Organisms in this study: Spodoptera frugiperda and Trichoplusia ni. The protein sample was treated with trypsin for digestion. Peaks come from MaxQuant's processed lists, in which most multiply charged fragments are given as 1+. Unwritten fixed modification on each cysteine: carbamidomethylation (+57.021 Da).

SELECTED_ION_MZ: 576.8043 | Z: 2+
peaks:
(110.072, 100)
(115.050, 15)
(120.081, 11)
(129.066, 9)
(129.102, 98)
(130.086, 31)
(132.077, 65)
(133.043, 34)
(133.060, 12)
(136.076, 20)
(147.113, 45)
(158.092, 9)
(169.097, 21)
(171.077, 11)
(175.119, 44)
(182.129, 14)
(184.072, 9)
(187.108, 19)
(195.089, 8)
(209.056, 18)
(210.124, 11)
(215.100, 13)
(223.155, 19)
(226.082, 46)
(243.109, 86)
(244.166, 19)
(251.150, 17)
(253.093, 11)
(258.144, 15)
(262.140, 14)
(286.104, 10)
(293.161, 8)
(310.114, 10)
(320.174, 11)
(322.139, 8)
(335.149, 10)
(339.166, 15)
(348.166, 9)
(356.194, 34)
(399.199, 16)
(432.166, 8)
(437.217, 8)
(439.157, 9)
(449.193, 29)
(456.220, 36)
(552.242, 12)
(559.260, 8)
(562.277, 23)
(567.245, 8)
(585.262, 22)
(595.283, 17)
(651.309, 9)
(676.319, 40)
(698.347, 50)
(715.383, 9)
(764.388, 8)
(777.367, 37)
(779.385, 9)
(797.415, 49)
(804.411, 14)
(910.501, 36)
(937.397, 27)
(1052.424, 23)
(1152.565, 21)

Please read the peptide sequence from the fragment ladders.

The precursor sits at m/z 576.8043 with charge 2+, so the neutral mass is 1151.594 Da.

y series, C-terminal end first, starting from the mass of water plus a proton (19.018):
y1 147.113: +128.095 = K
y2 262.140: +115.027 = D
y3 399.199: +137.059 = H
y4 456.220: +57.021 = G
y5 585.262: +129.042 = E
y6 698.347: +113.085 = L/I
y7 797.415: +99.068 = V
y8 910.501: +113.086 = L/I
From the last y ion to the intact peptide (MH+): 242.10 = a gap that may be N + Q (this step gives no order)

b series (read from the N-terminus; start 1.007, a proton):
b2 243.109: +242.102 = a gap that may be N + Q (this step gives no order)
b3 356.194: +113.085 = L/I

So far the sequence reads {242.102}LVLEGHDK, with masses in place of the unread parts. I and L are not distinguished.

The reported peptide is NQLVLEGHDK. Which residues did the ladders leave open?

NQ accounts for the 242.102 gap (calc. 242.102).
Whole peptide: calculated 1151.593 Da, measured 1151.594.

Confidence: high, 99%
Peak annotations:
110.072 immonium H
129.102 y1-H2O
130.086 y1-NH3
147.113 y1
226.082 b2-NH3
243.109 b2
262.140 y2
310.114 internal-GHD
339.166 b3-NH3
356.194 b3
399.199 y3
437.217 internal-LEGH
439.157 internal-EGHD
456.220 y4
585.262 y5
698.347 y6
797.415 y7
910.501 y8